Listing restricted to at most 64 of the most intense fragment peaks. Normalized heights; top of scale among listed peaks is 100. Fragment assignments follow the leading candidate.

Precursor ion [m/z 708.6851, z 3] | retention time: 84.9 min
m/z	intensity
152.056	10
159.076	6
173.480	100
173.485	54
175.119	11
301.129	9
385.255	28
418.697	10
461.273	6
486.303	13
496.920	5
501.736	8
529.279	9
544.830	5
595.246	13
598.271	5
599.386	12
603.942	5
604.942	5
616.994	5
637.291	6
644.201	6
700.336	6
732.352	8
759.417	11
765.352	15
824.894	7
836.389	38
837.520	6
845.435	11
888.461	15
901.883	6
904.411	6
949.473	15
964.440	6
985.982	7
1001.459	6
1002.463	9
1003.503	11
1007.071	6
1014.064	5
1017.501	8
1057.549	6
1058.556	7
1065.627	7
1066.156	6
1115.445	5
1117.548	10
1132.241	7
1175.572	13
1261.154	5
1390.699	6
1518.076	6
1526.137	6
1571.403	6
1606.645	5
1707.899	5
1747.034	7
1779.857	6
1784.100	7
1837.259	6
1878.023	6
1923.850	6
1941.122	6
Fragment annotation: 175.119 [y1 +R], 385.255 [y3 +PL], 486.303 [y4 +T], 599.386 [y5 +L], 759.417 [y6 +C(+57.02)], 888.461 [y7 +E], 1017.501 [y8 +E], 1175.572 [y10 +GT], 595.246 [b6], 765.352 [b8 +LG], 836.389 [b9 +A], 418.697 [b9^2], 949.473 [b10 +I]
Interpretation: HEAGEALGAIGTEEC(+57.02)LTPLR
Conf.: secure, 99%
Runners-up: none
Mods: carbamidomethylation on C15 | Precursor mass error: +0.8 ppm | Matched intensity: 30% | Bonds covered: 11 of 19 | Observed mass: 2123.033 Da

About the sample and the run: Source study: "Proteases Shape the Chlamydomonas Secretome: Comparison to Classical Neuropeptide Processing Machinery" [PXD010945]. Sample: Chlamydomonas reinhardtii. Sample conditions: material: soluble secretome of mating gametes; extract: SDS-PAGE gel slice, tryptic digest. Protease used: trypsin. Fragmentation was carried out by HCD, with Orbitrap Fusion as the instrument.